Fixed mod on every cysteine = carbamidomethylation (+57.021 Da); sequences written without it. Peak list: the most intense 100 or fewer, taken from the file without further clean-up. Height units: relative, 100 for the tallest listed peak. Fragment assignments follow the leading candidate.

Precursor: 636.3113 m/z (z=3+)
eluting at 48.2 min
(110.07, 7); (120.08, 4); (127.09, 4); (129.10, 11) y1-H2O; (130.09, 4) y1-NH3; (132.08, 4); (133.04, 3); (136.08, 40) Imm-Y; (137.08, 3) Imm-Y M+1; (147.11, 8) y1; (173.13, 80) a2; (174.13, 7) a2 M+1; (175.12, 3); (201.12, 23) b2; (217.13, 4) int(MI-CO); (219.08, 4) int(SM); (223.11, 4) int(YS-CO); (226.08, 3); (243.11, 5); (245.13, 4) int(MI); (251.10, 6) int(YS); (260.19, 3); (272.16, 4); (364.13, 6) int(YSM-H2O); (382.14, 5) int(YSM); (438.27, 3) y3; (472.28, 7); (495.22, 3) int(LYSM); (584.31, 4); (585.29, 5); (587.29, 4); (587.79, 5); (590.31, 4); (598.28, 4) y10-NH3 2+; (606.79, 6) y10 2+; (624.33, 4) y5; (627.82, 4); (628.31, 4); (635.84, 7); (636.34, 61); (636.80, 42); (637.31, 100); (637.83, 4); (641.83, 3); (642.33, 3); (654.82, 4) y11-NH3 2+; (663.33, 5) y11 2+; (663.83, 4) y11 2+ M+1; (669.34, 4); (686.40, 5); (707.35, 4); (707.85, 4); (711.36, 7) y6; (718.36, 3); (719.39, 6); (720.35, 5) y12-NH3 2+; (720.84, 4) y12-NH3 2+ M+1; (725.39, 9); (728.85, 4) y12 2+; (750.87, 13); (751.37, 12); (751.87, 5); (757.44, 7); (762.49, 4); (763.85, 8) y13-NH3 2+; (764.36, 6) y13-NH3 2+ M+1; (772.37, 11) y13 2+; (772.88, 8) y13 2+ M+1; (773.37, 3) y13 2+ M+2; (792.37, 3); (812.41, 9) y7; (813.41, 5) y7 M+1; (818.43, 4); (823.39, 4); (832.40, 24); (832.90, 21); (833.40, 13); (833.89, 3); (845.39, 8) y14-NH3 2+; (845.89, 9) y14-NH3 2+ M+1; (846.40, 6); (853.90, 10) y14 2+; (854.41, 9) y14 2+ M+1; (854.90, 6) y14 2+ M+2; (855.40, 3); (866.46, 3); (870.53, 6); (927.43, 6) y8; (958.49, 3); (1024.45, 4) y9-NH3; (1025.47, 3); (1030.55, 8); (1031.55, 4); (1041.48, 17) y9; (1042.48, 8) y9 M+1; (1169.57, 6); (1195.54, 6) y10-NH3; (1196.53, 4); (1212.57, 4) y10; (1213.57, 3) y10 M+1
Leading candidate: SLYSMIK[Carbamyl]NDTSGEYKK
Probability correct: 90%
Other possibilities: none in contention
Calculated mass: 1905.9142 Da
Precursor mass error: -1.1 ppm
Share of listed intensity explained: 45%
Protein match: Annexin A6 (ANXA6, P08133)
Observed mass: 1905.912 Da
Residues the ladder does not order: S1-L2, G12-E13, Y14-K15

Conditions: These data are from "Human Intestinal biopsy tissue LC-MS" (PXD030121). The specimen is from Homo sapiens. Enzymatic digestion was performed using trypsin. Precursors were fragmented using HCD; instrument: Orbitrap Exploris 480.